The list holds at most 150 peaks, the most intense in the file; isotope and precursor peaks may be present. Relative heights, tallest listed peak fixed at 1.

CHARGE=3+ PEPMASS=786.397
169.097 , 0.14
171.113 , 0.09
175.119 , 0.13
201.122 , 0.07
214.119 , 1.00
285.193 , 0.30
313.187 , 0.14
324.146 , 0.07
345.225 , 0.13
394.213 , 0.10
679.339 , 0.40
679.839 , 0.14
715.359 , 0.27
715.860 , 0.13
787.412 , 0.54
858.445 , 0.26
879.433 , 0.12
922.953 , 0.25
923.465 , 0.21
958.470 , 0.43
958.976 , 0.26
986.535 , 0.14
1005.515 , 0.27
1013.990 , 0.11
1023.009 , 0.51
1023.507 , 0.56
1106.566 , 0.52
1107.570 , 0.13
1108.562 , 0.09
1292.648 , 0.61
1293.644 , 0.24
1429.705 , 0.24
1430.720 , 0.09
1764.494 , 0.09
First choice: AAAVEASASGLHWTFAPMVDVAR
How sure: 99%
Molecular formula: C105H161N29O31S
Monoisotopic mass: 2356.1634 Da
Matched intensity: 81%
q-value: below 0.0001
Protein match: beta-glucosidase (CCNA_01162, A0A0H3C5R6)
Position in protein: 158-180
Protein's organism: Caulobacter vibrioides
Observed mass: 2356.169 Da
Residues the ladder does not order: A8-L11, P17-D20, V21-A22
What each peak is:
214.119 → b_3
1292.648 → y_11
1023.507 → y_19 2+ isotope
1106.566 → y_10
1023.009 → y_19 2+
958.470 → y_18 2+
285.193 → a_4
1005.515 → y_9
715.359 → y_12 2+
958.976 → y_18 2+ isotope
858.445 → y_8
922.953 → y_17 2+
1429.705 → y_12
1293.644 → y_11 isotope
169.097 → internal AP
313.187 → b_4
715.860 → y_12 2+ isotope
1107.570 → y_10 isotope
345.225 → y_3
175.119 → y_1
879.433 → y_16 2+
1013.990 → y_19-H2O 2+
394.213 → y_7 2+
1430.720 → y_12 isotope
171.113 → internal AV
324.146 → internal HW

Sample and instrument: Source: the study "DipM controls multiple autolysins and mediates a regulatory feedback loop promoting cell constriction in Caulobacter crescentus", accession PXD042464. Organism of origin: Caulobacter vibrioides. Experimental condition: strain: NA1000 derivative; material: cells; extract: anti-FLAG co-immunoprecipitation after formaldehyde crosslinking. Digestion enzyme: trypsin. MS/MS on Q Exactive Plus, fragmentation by HCD.